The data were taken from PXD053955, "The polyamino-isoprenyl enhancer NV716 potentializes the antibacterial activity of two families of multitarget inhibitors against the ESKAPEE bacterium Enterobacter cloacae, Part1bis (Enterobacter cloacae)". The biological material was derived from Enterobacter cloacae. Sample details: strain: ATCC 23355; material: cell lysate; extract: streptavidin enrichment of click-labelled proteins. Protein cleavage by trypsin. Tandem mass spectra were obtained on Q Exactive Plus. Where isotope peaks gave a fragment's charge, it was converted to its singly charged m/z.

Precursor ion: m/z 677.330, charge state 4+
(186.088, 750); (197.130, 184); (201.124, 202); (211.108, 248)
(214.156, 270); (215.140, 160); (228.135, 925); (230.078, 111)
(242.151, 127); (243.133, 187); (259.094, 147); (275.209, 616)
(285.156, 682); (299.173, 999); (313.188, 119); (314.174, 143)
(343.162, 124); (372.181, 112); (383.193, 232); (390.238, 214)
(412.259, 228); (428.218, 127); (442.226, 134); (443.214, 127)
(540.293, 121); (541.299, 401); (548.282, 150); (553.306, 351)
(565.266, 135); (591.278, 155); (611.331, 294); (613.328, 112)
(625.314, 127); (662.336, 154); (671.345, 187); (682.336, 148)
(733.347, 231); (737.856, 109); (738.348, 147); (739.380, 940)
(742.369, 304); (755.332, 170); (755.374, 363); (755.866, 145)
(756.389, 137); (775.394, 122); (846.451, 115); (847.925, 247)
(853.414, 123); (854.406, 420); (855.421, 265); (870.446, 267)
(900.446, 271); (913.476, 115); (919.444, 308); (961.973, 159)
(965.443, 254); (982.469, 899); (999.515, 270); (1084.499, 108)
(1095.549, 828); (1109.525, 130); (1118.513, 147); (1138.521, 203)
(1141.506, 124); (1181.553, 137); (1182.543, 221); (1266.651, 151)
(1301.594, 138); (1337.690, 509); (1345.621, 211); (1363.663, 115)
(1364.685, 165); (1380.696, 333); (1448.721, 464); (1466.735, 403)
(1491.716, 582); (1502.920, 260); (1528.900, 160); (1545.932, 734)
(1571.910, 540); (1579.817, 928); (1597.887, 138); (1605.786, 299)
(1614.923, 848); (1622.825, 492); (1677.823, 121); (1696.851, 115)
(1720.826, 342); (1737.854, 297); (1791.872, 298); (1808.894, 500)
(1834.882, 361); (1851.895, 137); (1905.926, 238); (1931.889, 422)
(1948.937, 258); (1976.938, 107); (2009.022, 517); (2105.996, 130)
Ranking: {"VQALEEANNDLENK[Carbamyl]IQDWYDKK": "90%"}
Modifications: carbamylation on K14
Calculated mass: 2705.2933 Da
Bond coverage: 17 of 21
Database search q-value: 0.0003
Protein: Keratin, type I cytoskeletal 9 (KRT9, P35527)
Protein positions: 171-192
Taxon: Homo sapiens
Order not shown by the fragments: V1-Q2, E6-N8
Assignments: 186.088 (internal AN); 211.108 (b2-NH3+); 214.156 (internal IQ-CO); 215.140 (internal LE-CO); 228.135 (b2+); 230.078 (internal ND); 242.151 (internal IQ); 243.133 (internal LE); 259.094 (internal EE); 275.209 (y2+); 299.173 (b3+); 313.188 (internal QAL); 314.174 (internal ALE); 343.162 (internal NDL); 372.181 (internal LEE); 390.238 (y3+); 412.259 (b4+); 443.214 (internal ALEE); 541.299 (b5+); 548.282 (y8++); 553.306 (y4+); 625.314 (y9-NH3++); 682.336 (y10-NH3++); 739.380 (y5+); 755.374 (y11++); 854.406 (y6+); 855.421 (b8+); 965.443 (y7-NH3+); 982.469 (y7+); 1084.499 (b10+); 1095.549 (y8+); 1266.651 (y9+); 1363.663 (y10-NH3+); 1380.696 (y10+); 1491.716 (y11-H2O+); 1605.786 (y12-NH3+); 1622.825 (y12+); 1720.826 (y13-NH3+); 1737.854 (y13+); 1834.882 (b16-H2O+); 1851.895 (y14+)